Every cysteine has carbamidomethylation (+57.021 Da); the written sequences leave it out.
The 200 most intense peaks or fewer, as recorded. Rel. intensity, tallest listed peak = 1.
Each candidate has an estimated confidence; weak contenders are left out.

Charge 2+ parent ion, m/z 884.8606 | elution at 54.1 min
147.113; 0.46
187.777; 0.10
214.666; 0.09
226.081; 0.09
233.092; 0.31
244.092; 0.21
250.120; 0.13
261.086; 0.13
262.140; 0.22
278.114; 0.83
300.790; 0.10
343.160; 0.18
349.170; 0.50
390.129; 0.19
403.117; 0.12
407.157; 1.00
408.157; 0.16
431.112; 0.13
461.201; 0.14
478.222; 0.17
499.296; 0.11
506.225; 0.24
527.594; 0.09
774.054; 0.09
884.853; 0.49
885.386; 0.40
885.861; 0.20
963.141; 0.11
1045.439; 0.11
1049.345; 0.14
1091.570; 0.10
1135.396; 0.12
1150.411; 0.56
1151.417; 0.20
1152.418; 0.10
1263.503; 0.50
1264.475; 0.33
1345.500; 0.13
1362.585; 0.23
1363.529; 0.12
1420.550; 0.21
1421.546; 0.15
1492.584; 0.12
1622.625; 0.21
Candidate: YNEVLTQCCTESDK plus a sodium ion in place of a proton (+21.982 Da), site not determined
P(correct): 90%
Protein match: Albumin (Alb, P02770) | Position in protein: 185-198 | Organism: Rattus norvegicus | Measured neutral mass: 1767.707 Da
Peak assignments:
  147.113 y1
  262.140 y2
  349.170 y3
  1150.411 y9
  1263.503 y10
  278.114 b2
  407.157 b3
  506.225 b4
  1420.550 b11
  1622.625 b13
  261.086 b2-NH3
  390.129 b3-NH3
  250.120 a2
  226.081 int. NE-H2O
  244.092 int. NE
  343.160 int. NEV
  408.157 b3 isotope
  1151.417 y9 isotope
  1152.418 y9 2nd isotope
  1421.546 b11 isotope

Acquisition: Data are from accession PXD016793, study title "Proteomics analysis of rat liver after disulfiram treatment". Sample origin: Rattus norvegicus. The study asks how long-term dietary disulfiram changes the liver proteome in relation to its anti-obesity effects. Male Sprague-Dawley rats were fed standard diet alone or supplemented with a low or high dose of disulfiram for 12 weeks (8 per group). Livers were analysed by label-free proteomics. Proteolysis: trypsin. Instrument used: Q Exactive. Fragmentation used: HCD.